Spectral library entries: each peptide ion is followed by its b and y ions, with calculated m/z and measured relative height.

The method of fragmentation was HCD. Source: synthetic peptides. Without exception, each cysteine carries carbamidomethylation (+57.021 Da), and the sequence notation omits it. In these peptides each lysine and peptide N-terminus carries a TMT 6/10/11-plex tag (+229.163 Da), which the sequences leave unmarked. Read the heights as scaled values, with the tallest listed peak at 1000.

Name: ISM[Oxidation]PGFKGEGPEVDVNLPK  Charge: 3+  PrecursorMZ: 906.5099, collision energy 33
(1987.126, 10) = y14,
(1482.800, 50) = y12,
(1296.736, 80) = y10,
(1239.715, 40) = y9,
(1123.101, 30) = b17^2,
(1071.104, 140) = y16^2,
(1066.559, 40) = b16^2,
(1013.619, 50) = y7,
(1009.537, 20) = b15^2,
(994.067, 10) = y14^2,
(960.003, 80) = b14^2,
(920.533, 30) = y13^2,
(914.551, 120) = y6,
(902.489, 30) = b13^2,
(878.464, 20) = b6,
(852.955, 40) = b12^2,
(799.524, 170) = y5,
(739.908, 20) = b10^2,
(700.456, 130) = y4,
(618.365, 20) = b7^2,
(577.322, 70) = b3,
(473.328, 1000) = y2,
(430.286, 150) = b2,
(376.276, 100) = y1,
(343.254, 230) = b1

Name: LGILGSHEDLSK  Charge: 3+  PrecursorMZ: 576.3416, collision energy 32
(1214.658, 10) = y9,
(1151.626, 10) = b9,
(1101.574, 20) = y8,
(957.520, 40) = y6,
(907.556, 40) = b7,
(820.461, 710) = y5,
(770.497, 790) = b6,
(692.885, 50) = y11^2,
(691.419, 1000) = y4,
(683.465, 310) = b5,
(676.375, 60) = b11^2,
(632.859, 190) = b10^2,
(626.444, 180) = b4,
(607.833, 40) = y9^2,
(551.291, 60) = y8^2,
(522.780, 60) = y7^2,
(518.803, 540) = b8^2,
(513.360, 260) = b3,
(479.264, 330) = y6^2,
(463.308, 930) = y2,
(454.282, 460) = b7^2,
(400.276, 60) = b2,
(376.276, 290) = y1,
(343.254, 60) = b1

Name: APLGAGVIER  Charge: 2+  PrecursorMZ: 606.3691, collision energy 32
(1037.619, 160) = b9,
(911.531, 1000) = y9,
(908.577, 100) = b8,
(814.478, 60) = y8,
(795.493, 270) = b7,
(701.394, 120) = y7,
(696.424, 220) = b6,
(644.373, 30) = y6,
(639.403, 50) = b5,
(573.336, 30) = y5,
(568.366, 50) = b4,
(511.344, 50) = b3,
(456.269, 50) = y9^2,
(417.246, 20) = y3,
(304.162, 20) = y2,
(301.207, 710) = b1,
(175.119, 340) = y1

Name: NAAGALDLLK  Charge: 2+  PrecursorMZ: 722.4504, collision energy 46
(1100.688, 10) = y9,
(1068.625, 20) = b9,
(1029.651, 20) = y8,
(958.613, 40) = y7,
(955.541, 70) = b8,
(901.592, 20) = y6,
(842.457, 670) = b7,
(830.555, 50) = y5,
(727.430, 120) = b6,
(717.471, 110) = y4,
(614.346, 450) = b5,
(602.444, 300) = y3,
(543.309, 580) = b4,
(489.360, 270) = y2,
(486.287, 430) = b3,
(415.250, 660) = b2,
(376.276, 620) = y1,
(344.213, 1000) = b1

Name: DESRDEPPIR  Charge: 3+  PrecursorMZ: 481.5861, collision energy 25
(726.378, 50) = y6,
(634.820, 460) = b9^2,
(611.351, 110) = y5,
(578.278, 60) = b8^2,
(561.272, 20) = b3,
(549.781, 200) = y9^2,
(529.751, 130) = b7^2,
(485.259, 1000) = y8^2,
(474.240, 430) = b2,
(416.704, 250) = b5^2,
(385.256, 40) = y3,
(359.190, 80) = b4^2,
(345.197, 140) = b1,
(241.658, 50) = y4^2,
(175.119, 320) = y1

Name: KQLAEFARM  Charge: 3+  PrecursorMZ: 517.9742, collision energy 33
(965.487, 70) = y8,
(837.429, 70) = y7,
(724.345, 180) = y6,
(653.308, 90) = y5,
(623.882, 360) = b7^2,
(588.363, 540) = b6^2,
(587.428, 30) = b1,
(524.265, 210) = y4,
(514.829, 1000) = b5^2,
(450.308, 260) = b4^2,
(414.789, 340) = b3^2,
(377.197, 30) = y3,
(358.247, 340) = b2^2,
(306.159, 20) = y2,
(294.218, 250) = b1^2,
(150.058, 100) = y1

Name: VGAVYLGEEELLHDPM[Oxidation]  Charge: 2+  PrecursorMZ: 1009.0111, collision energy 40
(1502.830, 10) = b12,
(1389.746, 60) = b11,
(1276.662, 240) = b10,
(1147.620, 160) = b9,
(1018.577, 220) = b8,
(889.534, 220) = b7,
(832.513, 440) = b6,
(719.429, 970) = b5,
(556.366, 1000) = b4,
(515.192, 70) = y4,
(457.297, 860) = b3,
(386.260, 300) = b2,
(378.133, 100) = y3,
(329.239, 340) = b1,
(263.106, 950) = y2,
(166.053, 210) = y1

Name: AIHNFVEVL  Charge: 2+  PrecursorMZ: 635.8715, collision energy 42
(812.462, 20) = b5,
(665.393, 80) = b4,
(551.350, 200) = b3,
(520.790, 10) = b7^2,
(456.269, 30) = b6^2,
(414.291, 240) = b2,
(406.734, 230) = b5^2,
(333.200, 1000) = b4^2,
(301.207, 70) = b1,
(231.170, 20) = y2,
(132.102, 20) = y1